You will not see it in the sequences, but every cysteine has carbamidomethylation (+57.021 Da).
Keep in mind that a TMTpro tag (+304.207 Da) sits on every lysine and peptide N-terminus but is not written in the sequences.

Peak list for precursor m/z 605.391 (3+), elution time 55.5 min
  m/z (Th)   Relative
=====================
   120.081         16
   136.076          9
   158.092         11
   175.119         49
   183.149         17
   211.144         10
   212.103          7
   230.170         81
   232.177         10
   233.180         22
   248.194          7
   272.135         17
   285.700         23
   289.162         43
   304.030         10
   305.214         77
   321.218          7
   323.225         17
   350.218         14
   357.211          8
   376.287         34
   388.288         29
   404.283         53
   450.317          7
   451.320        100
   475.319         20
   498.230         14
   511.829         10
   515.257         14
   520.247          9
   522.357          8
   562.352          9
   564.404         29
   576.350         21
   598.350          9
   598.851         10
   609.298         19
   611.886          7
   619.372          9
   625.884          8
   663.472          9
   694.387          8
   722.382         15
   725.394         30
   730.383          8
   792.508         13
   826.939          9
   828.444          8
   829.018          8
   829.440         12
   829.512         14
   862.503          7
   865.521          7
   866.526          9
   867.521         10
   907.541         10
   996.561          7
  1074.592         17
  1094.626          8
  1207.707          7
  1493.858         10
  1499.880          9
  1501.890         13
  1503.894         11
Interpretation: VAKDEVIK
Estimated probability: 0.99
Modifications: only the fixed ones
Chemical formula: C64[13C]21H147N13[15N]6O22
Calculated mass: 1813.1495 Da
Intensity explained: 35%
Bond coverage: 7 of 7
From protein: 3-alpha-hydroxysteroid dehydrogenase (Akr1c9, P23457)
Protein positions: 29-36
Measured neutral mass: 1813.151 Da
Residues the ladder does not order: none
Peak assignments: 305.214: intact tag, 376.287: a1, 404.283: b1, 451.320: y1, 475.319: b2, 511.829: b4++, 564.404: y2, 576.350: b5++, 619.372: int(AKD), 625.884: b6++, 663.472: y3, 792.508: y4, 907.541: y5

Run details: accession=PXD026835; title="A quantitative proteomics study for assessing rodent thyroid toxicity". The analysed material came from Rattus norvegicus. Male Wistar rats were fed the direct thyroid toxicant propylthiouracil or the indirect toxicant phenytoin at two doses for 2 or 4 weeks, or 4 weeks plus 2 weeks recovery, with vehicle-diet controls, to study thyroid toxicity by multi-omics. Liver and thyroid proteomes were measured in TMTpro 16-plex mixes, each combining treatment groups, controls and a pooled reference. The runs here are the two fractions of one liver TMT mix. Conditions of this sample: strain: Wistar (RjHan:WI), male; material: liver; fraction: 2. Protein digestion was performed with trypsin. Acquired on Q Exactive HF with HCD.